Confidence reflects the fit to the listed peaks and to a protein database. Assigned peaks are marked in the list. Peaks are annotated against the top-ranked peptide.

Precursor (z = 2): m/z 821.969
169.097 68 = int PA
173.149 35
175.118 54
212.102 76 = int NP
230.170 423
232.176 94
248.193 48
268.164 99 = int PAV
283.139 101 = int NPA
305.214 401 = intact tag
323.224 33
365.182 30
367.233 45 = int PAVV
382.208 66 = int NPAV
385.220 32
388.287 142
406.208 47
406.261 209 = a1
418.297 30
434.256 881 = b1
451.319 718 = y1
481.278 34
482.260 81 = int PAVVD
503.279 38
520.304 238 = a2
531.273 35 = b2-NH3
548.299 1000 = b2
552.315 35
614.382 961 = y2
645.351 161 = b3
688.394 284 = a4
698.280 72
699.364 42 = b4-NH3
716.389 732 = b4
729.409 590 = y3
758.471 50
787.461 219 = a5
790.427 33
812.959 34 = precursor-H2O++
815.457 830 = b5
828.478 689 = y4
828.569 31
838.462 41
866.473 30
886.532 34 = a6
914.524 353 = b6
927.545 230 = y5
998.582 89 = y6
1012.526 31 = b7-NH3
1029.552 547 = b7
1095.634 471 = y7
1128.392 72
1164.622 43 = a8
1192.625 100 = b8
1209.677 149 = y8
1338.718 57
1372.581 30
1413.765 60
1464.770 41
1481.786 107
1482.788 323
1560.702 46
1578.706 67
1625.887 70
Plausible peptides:
* [TMTpro]-ENPAVVDYK[TMTpro] [99%]
Mods: a TMTpro tag on the N-terminus and a TMTpro tag on K9
Formula: C62[13C]14H121N13[15N]4O22
Monoisotopic mass: 1641.9223 Da
Intensity explained: 83%
Bonds covered: 8 of 8
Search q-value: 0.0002
Residues the ladder does not order: none

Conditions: Source species: Mus musculus. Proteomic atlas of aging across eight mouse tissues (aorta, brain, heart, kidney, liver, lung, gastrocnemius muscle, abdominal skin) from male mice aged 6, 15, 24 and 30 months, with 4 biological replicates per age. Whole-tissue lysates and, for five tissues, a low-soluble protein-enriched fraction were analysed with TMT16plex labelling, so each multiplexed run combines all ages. Experimental condition: strain: C57BL/6J; genotype: wild type; mixed in run: ages 6, 15, 24 and 30 months. Cleavage enzyme: trypsin. Mass spectrometer: Orbitrap Fusion Lumos.